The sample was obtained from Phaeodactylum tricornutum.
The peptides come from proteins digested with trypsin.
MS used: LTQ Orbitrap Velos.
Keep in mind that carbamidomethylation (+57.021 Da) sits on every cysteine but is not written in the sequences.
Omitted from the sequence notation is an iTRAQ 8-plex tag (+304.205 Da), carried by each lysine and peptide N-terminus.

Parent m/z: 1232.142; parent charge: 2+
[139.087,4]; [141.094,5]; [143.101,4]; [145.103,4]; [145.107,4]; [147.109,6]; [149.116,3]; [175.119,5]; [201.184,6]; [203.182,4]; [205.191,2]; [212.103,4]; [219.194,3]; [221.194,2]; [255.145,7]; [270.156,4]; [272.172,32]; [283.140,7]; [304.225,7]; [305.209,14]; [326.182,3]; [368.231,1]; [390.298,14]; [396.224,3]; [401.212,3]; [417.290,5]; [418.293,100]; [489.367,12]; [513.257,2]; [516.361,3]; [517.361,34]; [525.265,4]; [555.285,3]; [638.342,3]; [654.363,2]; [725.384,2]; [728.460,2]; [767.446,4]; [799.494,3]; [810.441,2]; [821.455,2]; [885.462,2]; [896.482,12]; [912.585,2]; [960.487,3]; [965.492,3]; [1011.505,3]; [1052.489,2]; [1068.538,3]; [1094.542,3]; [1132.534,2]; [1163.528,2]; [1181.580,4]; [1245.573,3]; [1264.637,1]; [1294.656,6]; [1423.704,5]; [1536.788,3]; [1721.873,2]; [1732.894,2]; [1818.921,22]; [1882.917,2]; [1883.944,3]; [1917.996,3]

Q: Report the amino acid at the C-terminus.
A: Arginine (R).

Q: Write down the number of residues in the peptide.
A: Peptide length = 19 residues.

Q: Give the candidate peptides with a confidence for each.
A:
1. LVPNALELSM[Oxidation]DEIVAM[Oxidation]EPR [confident, 99%]

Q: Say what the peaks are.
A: 175.119 (y1); 272.172 (y2); 401.212 (y3); 960.487 (y8); 418.293 (b1); 517.361 (b2); 728.460 (b4); 799.494 (b5); 912.585 (b6); 255.145 (y2-NH3); 555.285 (y5-CH4SO); 896.482 (y8-CH4SO); 1011.505 (y9-CH4SO); 1245.573 (y11-CH4SO); 1882.917 (y17-CH4SO); 390.298 (a1); 489.367 (a2); 212.103 (internal PN); 283.140 (internal PNA); 396.224 (internal PNAL); 525.265 (internal PNALE)

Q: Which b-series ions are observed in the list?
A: b1, b2, b4, b5 and b6.